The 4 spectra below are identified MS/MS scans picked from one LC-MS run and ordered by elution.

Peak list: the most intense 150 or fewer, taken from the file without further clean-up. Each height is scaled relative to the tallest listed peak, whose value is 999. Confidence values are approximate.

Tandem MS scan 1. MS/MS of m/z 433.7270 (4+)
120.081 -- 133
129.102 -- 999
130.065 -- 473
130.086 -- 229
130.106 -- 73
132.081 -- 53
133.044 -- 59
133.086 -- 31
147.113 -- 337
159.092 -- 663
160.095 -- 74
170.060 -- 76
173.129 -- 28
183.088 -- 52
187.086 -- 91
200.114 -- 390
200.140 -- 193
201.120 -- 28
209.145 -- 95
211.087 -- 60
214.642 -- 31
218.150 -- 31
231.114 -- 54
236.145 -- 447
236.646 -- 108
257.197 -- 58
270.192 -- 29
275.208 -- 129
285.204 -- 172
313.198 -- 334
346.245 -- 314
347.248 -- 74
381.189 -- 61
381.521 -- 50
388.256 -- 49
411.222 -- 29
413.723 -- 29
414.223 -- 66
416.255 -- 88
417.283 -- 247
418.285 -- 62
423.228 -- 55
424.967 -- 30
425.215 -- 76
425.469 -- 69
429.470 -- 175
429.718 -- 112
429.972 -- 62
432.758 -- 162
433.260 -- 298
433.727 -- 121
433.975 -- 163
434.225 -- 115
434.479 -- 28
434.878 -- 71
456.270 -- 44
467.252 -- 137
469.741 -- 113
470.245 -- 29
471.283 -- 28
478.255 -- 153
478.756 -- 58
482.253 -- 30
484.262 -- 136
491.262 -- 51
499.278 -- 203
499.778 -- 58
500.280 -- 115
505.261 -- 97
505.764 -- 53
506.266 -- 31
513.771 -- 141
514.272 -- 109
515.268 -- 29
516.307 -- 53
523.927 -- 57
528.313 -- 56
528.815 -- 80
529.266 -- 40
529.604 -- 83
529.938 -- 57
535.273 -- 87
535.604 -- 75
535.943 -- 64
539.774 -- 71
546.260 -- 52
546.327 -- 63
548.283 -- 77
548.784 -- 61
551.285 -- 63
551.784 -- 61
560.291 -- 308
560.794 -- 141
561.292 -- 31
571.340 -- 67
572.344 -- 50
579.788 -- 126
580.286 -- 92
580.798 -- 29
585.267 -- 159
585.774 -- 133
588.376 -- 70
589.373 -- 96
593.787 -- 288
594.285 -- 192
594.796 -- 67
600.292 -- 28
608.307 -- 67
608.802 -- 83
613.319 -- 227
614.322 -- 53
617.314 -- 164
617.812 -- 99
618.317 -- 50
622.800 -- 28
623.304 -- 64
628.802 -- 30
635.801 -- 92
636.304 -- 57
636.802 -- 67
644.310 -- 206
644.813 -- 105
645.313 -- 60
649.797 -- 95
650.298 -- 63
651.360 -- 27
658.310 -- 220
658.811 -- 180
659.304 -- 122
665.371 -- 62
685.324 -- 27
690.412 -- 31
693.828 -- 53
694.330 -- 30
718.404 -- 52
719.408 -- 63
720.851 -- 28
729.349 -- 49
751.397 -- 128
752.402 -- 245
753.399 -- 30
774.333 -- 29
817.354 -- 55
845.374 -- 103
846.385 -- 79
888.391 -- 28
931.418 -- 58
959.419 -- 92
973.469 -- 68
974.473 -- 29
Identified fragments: 147.113 y1 +K, 275.208 y2 +K, 346.245 y3 +A, 417.283 y4 +A, 209.145 y4^2+, 546.327 y5 +E, 467.252 y8^2+ +RAC(+57.02), 560.291 y9^2+ +W, 617.314 y10^2+ +N, 200.114 b1 +(+43.01)-R, 313.198 b2 +I, 499.278 b3 +W, 613.319 b4 +N, 478.255 b6^2+ +WR, 513.771 b7^2+ +A, 593.787 b8^2+ +C(+57.02), 658.310 b9^2+ +E, 693.828 b10^2+ +A, 729.349 b11^2+ +A, 529.266 b12^3+ +K, 129.102 y1-18, 130.086 y1-17, 257.197 y2-18, 528.313 y5-18, 551.285 y9-18^2+, 608.307 y10-18^2+, 608.802 y10-17^2+, 482.253 b3-17, 469.741 b6-17^2+, 505.261 b7-17^2+, 649.797 b9-17^2+, 285.204 a2, 471.283 a3, 429.470 precursor-17^4+, 433.727 precursor^4+, 200.140 internal AK, 414.223 internal WRA, 600.292 internal IWNW, 133.044 immonium C(cam), 159.092 immonium W, 130.106 y1-18 isotope, 160.095 immonium W isotope, 347.248 y3 isotope, 418.285 y4 isotope, 429.718 precursor-17^4+ isotope, 429.972 precursor-17^4+ 2nd isotope, 433.975 precursor^4+ isotope, 434.225 precursor^4+ 2nd isotope, 434.479 precursor^4+ 3rd isotope, 470.245 b6-17^2+ isotope, 478.756 b6^2+ isotope, 500.280 b3 isotope, 505.764 b7-17^2+ isotope, 506.266 b7-17^2+ 2nd isotope, 514.272 b7^2+ isotope, 551.784 y9-18^2+ isotope, 560.794 y9^2+ isotope, 561.292 y9^2+ 2nd isotope, 594.285 b8^2+ isotope, 614.322 b4 isotope, 617.812 y10^2+ isotope, 618.317 y10^2+ 2nd isotope, 650.298 b9-17^2+ isotope, 658.811 b9^2+ isotope, 694.330 b10^2+ isotope
Candidate sequences:
1) (+43.01)-RIWNWRAC(+57.02)EAAKK: secure
PTMs: carbamylation on the N-terminus and carbamidomethylation on C8
Protein match: Cyclin-T1 (CCNT1, O60563)
Residues the ladder does not order: none

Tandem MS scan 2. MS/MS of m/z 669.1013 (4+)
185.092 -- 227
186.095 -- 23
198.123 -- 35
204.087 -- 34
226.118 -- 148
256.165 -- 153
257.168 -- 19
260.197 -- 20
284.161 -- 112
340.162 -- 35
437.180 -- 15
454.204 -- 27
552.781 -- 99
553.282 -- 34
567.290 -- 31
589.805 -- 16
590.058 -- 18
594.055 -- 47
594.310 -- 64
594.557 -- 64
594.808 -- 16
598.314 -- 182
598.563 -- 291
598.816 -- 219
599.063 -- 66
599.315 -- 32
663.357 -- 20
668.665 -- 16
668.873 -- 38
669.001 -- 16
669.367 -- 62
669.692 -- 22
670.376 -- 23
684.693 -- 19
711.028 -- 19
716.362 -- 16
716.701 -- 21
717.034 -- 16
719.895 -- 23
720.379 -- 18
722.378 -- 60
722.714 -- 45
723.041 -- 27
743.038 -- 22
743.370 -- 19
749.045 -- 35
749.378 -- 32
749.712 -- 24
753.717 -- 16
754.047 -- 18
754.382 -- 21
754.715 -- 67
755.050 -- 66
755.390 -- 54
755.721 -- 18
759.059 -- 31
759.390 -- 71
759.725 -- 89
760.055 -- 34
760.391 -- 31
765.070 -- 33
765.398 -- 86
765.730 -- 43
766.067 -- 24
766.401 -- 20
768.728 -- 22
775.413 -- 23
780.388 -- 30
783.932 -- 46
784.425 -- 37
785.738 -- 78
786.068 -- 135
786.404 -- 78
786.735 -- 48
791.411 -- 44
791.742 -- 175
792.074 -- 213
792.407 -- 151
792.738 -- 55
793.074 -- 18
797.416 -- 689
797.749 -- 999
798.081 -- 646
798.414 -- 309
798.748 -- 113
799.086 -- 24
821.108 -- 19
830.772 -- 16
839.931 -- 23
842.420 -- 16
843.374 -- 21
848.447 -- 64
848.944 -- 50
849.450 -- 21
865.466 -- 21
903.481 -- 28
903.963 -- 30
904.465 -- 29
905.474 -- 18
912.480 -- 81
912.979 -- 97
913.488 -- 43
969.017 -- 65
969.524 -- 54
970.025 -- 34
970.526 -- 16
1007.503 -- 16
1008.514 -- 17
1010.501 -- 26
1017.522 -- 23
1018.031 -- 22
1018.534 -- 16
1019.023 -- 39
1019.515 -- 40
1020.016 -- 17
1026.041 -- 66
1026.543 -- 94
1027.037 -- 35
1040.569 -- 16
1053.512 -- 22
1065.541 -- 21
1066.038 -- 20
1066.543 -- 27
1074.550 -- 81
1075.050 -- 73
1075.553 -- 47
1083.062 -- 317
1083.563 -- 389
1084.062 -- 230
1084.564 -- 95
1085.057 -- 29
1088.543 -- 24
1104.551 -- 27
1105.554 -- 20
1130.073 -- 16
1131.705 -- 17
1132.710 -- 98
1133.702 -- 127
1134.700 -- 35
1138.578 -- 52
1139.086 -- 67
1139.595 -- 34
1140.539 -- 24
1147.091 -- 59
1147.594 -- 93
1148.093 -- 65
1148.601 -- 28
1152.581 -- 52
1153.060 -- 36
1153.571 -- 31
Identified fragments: 1040.569 y9, 663.357 y11^2+ +ER, 719.895 y12^2+ +L, 783.932 y13^2+ +Q, 848.447 y14^2+ +E, 912.480 y15^2+ +Q, 969.017 y16^2+ +L, 1026.041 y17^2+ +N, 1083.062 y18^2+ +N, 722.378 y18^3+, 1147.091 y19^2+ +Q, 765.070 y19^3+, 797.416 y20^3+ +P, 598.314 y20^4+, 185.092 b2 +(+42.01)-AA, 284.161 b3 +V, 775.413 y13-17^2+, 839.931 y14-17^2+, 903.481 y15-18^2+, 903.963 y15-17^2+, 1017.522 y17-17^2+, 1074.550 y18-17^2+, 1138.578 y19-17^2+, 256.165 a3, 198.123 internal PQ-28, 226.118 internal PQ, 340.162 internal PQN, 454.204 internal PQNN, 567.290 internal PQNNL, 186.095 b2 isotope, 257.168 a3 isotope, 598.563 y20^4+ isotope, 598.816 y20^4+ 2nd isotope, 599.063 y20^4+ 3rd isotope, 722.714 y18^3+ isotope, 765.398 y19^3+ isotope, 765.730 y19^3+ 2nd isotope, 766.067 y19^3+ 3rd isotope, 797.749 y20^3+ isotope, 798.081 y20^3+ 2nd isotope, 798.414 y20^3+ 3rd isotope, 848.944 y14^2+ isotope, 849.450 y14^2+ 2nd isotope, 904.465 y15-17^2+ isotope, 912.979 y15^2+ isotope, 913.488 y15^2+ 2nd isotope, 969.524 y16^2+ isotope, 970.025 y16^2+ 2nd isotope, 970.526 y16^2+ 3rd isotope, 1018.031 y17-17^2+ isotope, 1018.534 y17-17^2+ 2nd isotope, 1026.543 y17^2+ isotope, 1027.037 y17^2+ 2nd isotope, 1075.050 y18-17^2+ isotope, 1075.553 y18-17^2+ 2nd isotope, 1083.563 y18^2+ isotope, 1084.062 y18^2+ 2nd isotope, 1084.564 y18^2+ 3rd isotope, 1139.086 y19-17^2+ isotope, 1139.595 y19-17^2+ 2nd isotope, 1147.594 y19^2+ isotope, 1148.093 y19^2+ 2nd isotope, 1148.601 y19^2+ 3rd isotope
Candidate sequences:
1) (+42.01)-AAVPQNNLQEQLERHSARTLNNK: secure
PTMs: acetylation on the N-terminus
Protein match: RecQ-like DNA helicase BLM (BLM, P54132)
Residues the ladder does not order: A1-A2, E13-R14, H15-K23

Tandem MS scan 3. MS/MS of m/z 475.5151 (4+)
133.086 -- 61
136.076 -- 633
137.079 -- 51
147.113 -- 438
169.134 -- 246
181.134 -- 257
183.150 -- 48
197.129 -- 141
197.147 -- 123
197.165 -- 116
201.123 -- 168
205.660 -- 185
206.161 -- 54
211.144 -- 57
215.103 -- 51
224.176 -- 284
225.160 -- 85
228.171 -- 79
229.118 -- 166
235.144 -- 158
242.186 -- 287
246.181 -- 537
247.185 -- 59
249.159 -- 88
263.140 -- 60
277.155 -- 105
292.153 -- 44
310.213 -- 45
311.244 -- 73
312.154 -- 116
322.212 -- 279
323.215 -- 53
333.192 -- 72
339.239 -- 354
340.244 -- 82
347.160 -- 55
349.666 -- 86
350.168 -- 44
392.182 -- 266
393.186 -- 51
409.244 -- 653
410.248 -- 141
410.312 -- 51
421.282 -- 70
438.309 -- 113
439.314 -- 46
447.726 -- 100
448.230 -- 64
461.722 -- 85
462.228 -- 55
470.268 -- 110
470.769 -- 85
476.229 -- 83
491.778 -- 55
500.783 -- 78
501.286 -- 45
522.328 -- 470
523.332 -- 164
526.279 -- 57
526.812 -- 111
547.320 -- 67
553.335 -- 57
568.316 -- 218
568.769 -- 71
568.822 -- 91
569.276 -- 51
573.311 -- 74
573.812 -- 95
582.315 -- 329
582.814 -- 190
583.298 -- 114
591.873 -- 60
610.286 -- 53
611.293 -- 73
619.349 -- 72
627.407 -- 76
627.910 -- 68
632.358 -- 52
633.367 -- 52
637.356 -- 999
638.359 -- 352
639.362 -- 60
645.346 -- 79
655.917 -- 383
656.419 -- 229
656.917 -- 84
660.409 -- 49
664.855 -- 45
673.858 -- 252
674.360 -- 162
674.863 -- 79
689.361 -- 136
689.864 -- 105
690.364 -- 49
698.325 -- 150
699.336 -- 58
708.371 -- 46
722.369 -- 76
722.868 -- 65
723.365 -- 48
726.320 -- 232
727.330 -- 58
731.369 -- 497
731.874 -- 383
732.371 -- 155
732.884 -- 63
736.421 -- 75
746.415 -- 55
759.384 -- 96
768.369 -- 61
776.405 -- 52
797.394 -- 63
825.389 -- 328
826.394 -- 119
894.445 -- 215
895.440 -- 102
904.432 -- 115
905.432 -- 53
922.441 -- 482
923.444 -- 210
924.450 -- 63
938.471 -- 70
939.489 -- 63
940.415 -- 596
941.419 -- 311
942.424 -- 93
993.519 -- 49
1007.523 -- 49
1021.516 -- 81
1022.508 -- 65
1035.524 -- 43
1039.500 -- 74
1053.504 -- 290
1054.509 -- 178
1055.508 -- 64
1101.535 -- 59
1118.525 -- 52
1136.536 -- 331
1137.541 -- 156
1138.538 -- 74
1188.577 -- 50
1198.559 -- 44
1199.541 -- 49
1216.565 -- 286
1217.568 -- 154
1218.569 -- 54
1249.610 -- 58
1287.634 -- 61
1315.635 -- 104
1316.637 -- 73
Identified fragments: 147.113 y1 +K, 246.181 y2 +V, 409.244 y3 +Y, 522.328 y4 +L, 637.356 y5 +D, 736.421 y6 +V, 645.346 y10^2+, 673.858 y11^2+ +G, 731.369 y12^2+ +N(+0.98), 242.186 b2 +KL, 339.239 b3 +P, 438.309 b4 +V, 553.335 b5 +N(+0.98), 500.783 b9^2+, 582.315 b10^2+ +Y, 689.361 b12^2+ +VD, 228.171 y2-18, 619.349 y5-18, 664.855 y11-18^2+, 722.369 y12-18^2+, 224.176 b2-18, 225.160 b2-17, 322.212 b3-17, 421.282 b4-17, 211.144 b4-17^2+, 491.778 b9-18^2+, 573.311 b10-18^2+, 311.244 a3, 410.312 a4, 169.134 internal PV-28, 197.129 internal PV, 201.123 internal DL-28, 215.103 internal VN(+0.98), 229.118 internal DL, 235.144 internal YV-28, 249.159 internal LY-28, 263.140 internal YV, 277.155 internal LY, 310.213 internal LPV, 312.154 internal PVN(+0.98), 350.168 internal SYV, 392.182 internal DLY, 448.230 internal GFRS, 136.076 immonium Y, 137.079 immonium Y isotope, 247.185 y2 isotope, 323.215 b3-17 isotope, 340.244 b3 isotope, 393.186 internal DLY isotope, 410.248 y3 isotope, 439.314 b4 isotope, 501.286 b9^2+ isotope, 523.332 y4 isotope, 573.812 b10-18^2+ isotope, 582.814 b10^2+ isotope, 638.359 y5 isotope, 639.362 y5 2nd isotope, 674.360 y11^2+ isotope, 674.863 y11^2+ 2nd isotope, 689.864 b12^2+ isotope, 690.364 b12^2+ 2nd isotope, 722.868 y12-18^2+ isotope, 723.365 y12-18^2+ 2nd isotope, 731.874 y12^2+ isotope, 732.371 y12^2+ 2nd isotope
Candidate sequences:
1) KLPVN(+0.98)GFRSYVDLYVK: secure
PTMs: deamidation on N5
Protein match: DNA topoisomerase 2-beta (TOP2B, Q02880)
Residues the ladder does not order: K1-L2, F7-S9

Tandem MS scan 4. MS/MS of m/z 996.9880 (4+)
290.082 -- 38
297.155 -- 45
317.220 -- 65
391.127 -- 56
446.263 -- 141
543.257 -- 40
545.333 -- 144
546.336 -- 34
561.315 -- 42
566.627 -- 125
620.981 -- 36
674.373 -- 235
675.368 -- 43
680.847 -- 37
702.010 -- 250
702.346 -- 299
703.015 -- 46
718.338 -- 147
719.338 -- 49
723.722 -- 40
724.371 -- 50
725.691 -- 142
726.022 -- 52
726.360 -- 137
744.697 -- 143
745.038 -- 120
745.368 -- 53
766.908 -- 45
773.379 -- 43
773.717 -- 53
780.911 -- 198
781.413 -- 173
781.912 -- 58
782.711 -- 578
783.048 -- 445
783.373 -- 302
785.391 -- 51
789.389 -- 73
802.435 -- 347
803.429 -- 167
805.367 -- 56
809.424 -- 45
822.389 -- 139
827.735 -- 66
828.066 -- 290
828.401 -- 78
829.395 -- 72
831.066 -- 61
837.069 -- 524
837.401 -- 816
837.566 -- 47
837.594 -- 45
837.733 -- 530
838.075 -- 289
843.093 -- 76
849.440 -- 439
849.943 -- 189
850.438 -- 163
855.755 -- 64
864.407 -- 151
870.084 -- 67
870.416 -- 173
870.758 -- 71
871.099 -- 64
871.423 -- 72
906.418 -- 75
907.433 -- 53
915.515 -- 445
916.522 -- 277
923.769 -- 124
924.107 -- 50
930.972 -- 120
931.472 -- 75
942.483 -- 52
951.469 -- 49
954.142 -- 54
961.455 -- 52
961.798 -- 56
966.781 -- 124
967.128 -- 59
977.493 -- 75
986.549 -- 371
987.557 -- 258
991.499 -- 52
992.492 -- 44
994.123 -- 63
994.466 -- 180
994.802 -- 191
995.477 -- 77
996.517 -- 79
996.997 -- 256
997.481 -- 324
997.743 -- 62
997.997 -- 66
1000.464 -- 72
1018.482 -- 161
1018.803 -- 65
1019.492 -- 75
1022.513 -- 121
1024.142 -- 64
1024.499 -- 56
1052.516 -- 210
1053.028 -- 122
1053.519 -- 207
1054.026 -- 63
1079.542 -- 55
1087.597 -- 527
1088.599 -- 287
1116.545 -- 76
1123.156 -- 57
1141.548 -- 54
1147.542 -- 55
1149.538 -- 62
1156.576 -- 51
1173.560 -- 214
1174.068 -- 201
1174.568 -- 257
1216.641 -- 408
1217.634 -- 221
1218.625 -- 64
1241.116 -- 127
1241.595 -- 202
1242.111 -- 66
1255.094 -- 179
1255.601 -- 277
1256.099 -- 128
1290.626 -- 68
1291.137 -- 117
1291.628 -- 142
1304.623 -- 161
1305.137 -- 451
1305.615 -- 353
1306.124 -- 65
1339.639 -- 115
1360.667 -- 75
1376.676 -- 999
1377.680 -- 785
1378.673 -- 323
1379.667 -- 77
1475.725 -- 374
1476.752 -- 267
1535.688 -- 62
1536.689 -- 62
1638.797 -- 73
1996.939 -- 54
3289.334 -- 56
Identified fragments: 317.220 y3 +GLK, 446.263 y4 +E, 545.333 y5 +V, 674.373 y6 +E, 802.435 y7 +Q, 915.515 y8 +L, 986.549 y9 +A, 1087.597 y10 +T, 1216.641 y11 +E, 1376.676 y12 +C(+57.02), 1475.725 y13 +V, 1638.797 y14 +Y, 680.847 b12^2+, 724.371 b13^2+ +S, 780.911 b14^2+ +L, 849.440 b15^2+ +H, 566.627 b15^3+, 930.972 b16^2+ +Y, 620.981 b16^3+, 1052.516 b18^2+ +QD, 702.010 b18^3+, 725.691 b19^3+ +A, 1116.545 b20^2+ +G, 744.697 b20^3+, 1173.560 b21^2+ +N, 782.711 b21^3+, 1255.094 b22^2+ +Y, 837.069 b22^3+, 1304.623 b23^2+ +V, 870.084 b23^3+, 785.391 y7-17, 290.082 internal C(+57.02)E, 391.127 internal C(+57.02)ET, 546.336 y5 isotope, 702.346 b18^3+ isotope, 726.022 b19^3+ isotope, 745.038 b20^3+ isotope, 745.368 b20^3+ 2nd isotope, 781.413 b14^2+ isotope, 781.912 b14^2+ 2nd isotope, 783.048 b21^3+ isotope, 837.401 b22^3+ isotope, 837.733 b22^3+ 2nd isotope, 849.943 b15^2+ isotope, 850.438 b15^2+ 2nd isotope, 870.416 b23^3+ isotope, 870.758 b23^3+ 2nd isotope, 871.099 b23^3+ 3rd isotope, 916.522 y8 isotope, 931.472 b16^2+ isotope, 987.557 y9 isotope, 1088.599 y10 isotope, 1174.068 b21^2+ isotope, 1174.568 b21^2+ 2nd isotope, 1217.634 y11 isotope, 1255.601 b22^2+ isotope, 1256.099 b22^2+ 2nd isotope, 1377.680 y12 isotope, 1378.673 y12 2nd isotope, 1379.667 y12 3rd isotope
Candidate sequences:
1) DNIRLRSSPSFSSLHYQDAGNYVC(+57.02)ETALQEVEGLK as its M+1 isotope: probable
PTMs: carbamidomethylation on C24
Protein match: CD166 antigen (ALCAM, Q13740)
Residues the ladder does not order: D1-S12, Q17-D18, G33-K35

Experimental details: Sample source (organism): Homo sapiens. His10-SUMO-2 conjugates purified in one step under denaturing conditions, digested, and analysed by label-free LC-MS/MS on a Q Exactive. The sample: strain: U2OS; treatment: untreated; time: 0 h; extract: His10-SUMO-2 conjugate purification (denaturing). Protein cleavage by trypsin. Fragmentation mode: HCD.